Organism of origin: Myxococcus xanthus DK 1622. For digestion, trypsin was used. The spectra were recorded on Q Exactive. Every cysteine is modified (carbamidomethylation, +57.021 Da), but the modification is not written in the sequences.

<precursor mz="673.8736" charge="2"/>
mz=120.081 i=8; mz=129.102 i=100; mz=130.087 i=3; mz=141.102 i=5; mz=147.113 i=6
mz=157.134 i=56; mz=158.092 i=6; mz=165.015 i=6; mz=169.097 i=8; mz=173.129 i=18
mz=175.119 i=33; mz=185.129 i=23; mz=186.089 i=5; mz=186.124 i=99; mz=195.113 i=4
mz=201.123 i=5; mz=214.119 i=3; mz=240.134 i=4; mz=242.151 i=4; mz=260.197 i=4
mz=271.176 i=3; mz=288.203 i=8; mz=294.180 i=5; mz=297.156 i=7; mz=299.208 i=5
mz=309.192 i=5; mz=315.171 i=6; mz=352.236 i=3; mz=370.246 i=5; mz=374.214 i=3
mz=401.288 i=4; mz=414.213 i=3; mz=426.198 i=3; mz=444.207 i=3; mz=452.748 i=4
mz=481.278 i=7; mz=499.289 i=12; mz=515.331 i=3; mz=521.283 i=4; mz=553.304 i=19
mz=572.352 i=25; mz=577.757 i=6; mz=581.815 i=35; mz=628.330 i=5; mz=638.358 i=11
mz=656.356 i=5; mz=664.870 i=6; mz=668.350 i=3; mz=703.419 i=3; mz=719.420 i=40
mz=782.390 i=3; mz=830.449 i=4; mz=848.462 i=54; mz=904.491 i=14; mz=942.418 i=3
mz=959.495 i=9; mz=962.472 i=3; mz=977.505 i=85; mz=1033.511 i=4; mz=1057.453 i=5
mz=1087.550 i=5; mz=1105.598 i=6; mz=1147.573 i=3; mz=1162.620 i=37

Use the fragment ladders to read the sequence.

With m/z 673.8736 and charge 2+, the precursor has a neutral mass of 1345.733 Da.

y ladder, starting at 19.018 for water plus a proton, read from the C-terminus:
y1 175.119: +156.101 = R
y2 288.203: +113.084 = L/I
y3 401.288: +113.085 = L/I
y4 515.331: +114.043 = N
y5 572.352: +57.021 = G
y6 719.420: +147.068 = F
y7 848.462: +129.042 = E
y8 977.505: +129.043 = E
y9 1105.598: +128.093 = K
y10 1162.620: +57.022 = G
End of the y ladder to MH+: 184.12 = possibly A + L/I

b series (read from the N-terminus; start 1.007, a proton):
b2 185.129: +184.122 = possibly A + L/I
b3 242.151: +57.022 = G
b4 370.246: +128.095 = K
b5 499.289: +129.043 = E
b6 628.330: +129.041 = E

That gives <gap 184.122>GKEEFGNLLR; these steps do not settle the rest. Leu and Ile weigh the same, so both are written L.

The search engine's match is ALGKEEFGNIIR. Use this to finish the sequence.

184.122: AL, 184.121 by calculation
Calculated mass 1345.735 Da; observed 1345.733 Da.

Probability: 99%
Identified fragments: imm(F) (120.081), a2 (157.134), y1-NH3 (158.092), y1 (175.119), b2 (185.129), internal-GK (186.124), b3 (242.151), y2-NH3 (271.176), y2 (288.203), internal-LGK (299.208), b4-H2O (352.236), b4 (370.246), y3 (401.288), internal-GKEE (444.207), b5-H2O (481.278), b5 (499.289), y4 (515.331), y9^2+ (553.304), y5 (572.352), y10^2+ (581.815), b6 (628.330), y11^2+ (638.358), parent-H2O^2+ (664.870), y6 (719.420), y7-H2O (830.449), y7 (848.462), y8-H2O (959.495), y8 (977.505), y9 (1105.598), y10 (1162.620)